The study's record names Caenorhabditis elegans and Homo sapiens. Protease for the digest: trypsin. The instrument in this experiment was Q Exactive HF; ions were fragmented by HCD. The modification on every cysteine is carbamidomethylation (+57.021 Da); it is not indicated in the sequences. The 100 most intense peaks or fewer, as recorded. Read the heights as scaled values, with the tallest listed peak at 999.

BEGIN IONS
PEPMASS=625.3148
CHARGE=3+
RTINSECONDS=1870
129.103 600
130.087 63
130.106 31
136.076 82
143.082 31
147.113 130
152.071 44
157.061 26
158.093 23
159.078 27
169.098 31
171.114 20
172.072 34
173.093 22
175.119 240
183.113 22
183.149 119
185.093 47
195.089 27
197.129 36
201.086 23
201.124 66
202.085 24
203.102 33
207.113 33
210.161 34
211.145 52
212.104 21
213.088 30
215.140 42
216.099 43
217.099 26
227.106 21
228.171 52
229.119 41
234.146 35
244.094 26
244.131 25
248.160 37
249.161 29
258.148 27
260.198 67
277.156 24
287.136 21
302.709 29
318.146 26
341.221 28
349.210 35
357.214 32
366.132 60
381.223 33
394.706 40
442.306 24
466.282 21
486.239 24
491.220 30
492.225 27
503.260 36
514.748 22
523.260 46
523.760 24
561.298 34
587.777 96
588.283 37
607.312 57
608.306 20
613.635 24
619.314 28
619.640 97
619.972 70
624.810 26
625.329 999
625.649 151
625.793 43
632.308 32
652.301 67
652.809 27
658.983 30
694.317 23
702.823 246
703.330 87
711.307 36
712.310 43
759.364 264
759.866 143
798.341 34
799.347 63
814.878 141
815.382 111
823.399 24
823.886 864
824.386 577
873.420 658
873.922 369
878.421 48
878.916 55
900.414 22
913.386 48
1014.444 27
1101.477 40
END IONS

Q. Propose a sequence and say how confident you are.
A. KVELTEEQEREQAER - 0.99

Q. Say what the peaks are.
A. y1 175.119, y4 503.260, y5 632.308, y6++ 394.706, y8++ 523.260, y9++ 587.777, y10++ 652.301, y11++ 702.823, y12++ 759.364, y13++ 823.886, y14++ 873.420, b2 228.171, b3 357.214, y1-NH3 158.093, y2-NH3 287.136, y7-NH3 900.414, y8-NH3++ 514.748, y11-NH3++ 694.317, y13-H2O++ 814.878, b2-H2O 210.161, b2-NH3 211.145, precursor-H2O+++ 619.314, precursor-NH3+++ 619.640, int. AE-CO 173.093, int. LT-H2O 197.129, int. AE 201.086, int. VE-CO 201.124, int. LT 215.140, int. VE 229.119, y8++ isotope 523.760, y9++ isotope 588.283, precursor-NH3+++ isotope 619.972, y11++ isotope 703.330, y12++ isotope 759.866, y13-H2O++ isotope 815.382, y13++ isotope 824.386, y14++ isotope 873.922

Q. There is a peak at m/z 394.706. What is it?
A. m/z 394.706 is assigned as y6++, that is, the last 6 residues (REQAER), charge 2+.

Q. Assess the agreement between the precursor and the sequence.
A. Expected m/z 625.3132; deviation +2.6 ppm.